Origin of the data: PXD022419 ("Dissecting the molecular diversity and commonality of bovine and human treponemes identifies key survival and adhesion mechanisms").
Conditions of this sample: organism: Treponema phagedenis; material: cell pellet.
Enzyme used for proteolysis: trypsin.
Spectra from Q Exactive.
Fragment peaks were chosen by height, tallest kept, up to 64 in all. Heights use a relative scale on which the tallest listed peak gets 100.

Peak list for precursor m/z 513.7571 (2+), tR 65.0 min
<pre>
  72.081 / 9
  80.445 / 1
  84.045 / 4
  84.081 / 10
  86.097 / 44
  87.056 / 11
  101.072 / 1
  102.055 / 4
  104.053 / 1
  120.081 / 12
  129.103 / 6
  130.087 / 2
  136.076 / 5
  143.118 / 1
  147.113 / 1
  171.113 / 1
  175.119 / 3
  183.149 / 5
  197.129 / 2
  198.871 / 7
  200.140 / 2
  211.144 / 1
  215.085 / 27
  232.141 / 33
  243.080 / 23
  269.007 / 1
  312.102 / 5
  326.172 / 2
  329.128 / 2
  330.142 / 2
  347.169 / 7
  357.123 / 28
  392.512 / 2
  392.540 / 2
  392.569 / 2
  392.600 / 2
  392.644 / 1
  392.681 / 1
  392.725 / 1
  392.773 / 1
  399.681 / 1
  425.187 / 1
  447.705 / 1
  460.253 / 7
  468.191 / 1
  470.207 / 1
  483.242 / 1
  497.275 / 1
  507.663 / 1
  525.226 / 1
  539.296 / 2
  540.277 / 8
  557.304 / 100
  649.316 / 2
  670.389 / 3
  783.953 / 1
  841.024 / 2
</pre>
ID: C(pyrocam)VNLPLDGR 75%
Assigned peaks: 175.119: y1 | 232.141: y2 | 347.169: y3 | 460.253: y4 | 557.304: y5 | 670.389: y6 | 243.080: b2 | 357.123: b3 | 470.207: b4 | 330.142: y3-NH3 | 539.296: y5-H2O | 540.277: y5-NH3 | 215.085: a2 | 329.128: a3 | 183.149: int(LP-CO) | 211.144: int(LP) | 326.172: int(PLD) | 72.081: immonium V | 86.097: immonium L/I | 87.056: immonium N